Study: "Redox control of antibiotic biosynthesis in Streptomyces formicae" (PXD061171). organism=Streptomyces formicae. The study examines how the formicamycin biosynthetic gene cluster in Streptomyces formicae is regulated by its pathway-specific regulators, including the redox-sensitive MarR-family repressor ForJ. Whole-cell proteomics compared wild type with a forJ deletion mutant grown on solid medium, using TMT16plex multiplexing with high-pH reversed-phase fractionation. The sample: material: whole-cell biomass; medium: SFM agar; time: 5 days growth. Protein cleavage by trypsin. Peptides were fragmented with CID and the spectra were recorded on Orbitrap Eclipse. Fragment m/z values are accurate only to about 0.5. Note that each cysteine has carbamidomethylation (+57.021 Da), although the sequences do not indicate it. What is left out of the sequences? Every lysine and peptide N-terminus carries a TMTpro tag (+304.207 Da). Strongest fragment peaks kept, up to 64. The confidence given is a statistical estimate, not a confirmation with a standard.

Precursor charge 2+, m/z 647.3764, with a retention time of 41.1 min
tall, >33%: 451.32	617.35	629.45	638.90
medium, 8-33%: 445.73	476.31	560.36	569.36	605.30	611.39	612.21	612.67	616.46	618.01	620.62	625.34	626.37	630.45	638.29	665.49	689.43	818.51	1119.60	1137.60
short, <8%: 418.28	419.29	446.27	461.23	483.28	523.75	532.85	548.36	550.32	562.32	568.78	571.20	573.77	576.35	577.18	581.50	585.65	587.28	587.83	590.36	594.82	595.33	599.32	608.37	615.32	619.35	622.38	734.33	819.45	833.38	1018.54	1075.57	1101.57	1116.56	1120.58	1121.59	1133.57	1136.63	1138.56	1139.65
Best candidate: RVEESLTR - 99%
Elemental formula: C48[13C]7H97N15[15N]2O18
Mass error: +0.7 ppm
Share of listed intensity explained: 23%
Cleavages seen: 6 of 7
Neutral mass: 1292.738 Da
Peak assignments: 461.23 (b(1)), 476.31 (y(4)), 560.36 (b(2)), 587.28 (y(5)-H2O), 605.30 (y(5)), 638.29 (prec-H2O²⁺), 689.43 (b(3)), 734.33 (y(6)), 818.51 (b(4)), 819.45 (b(4) 13C), 833.38 (y(7)), 1018.54 (b(6)), 1101.57 (b(7)-H2O), 1119.60 (b(7)), 1120.58 (b(7) 13C)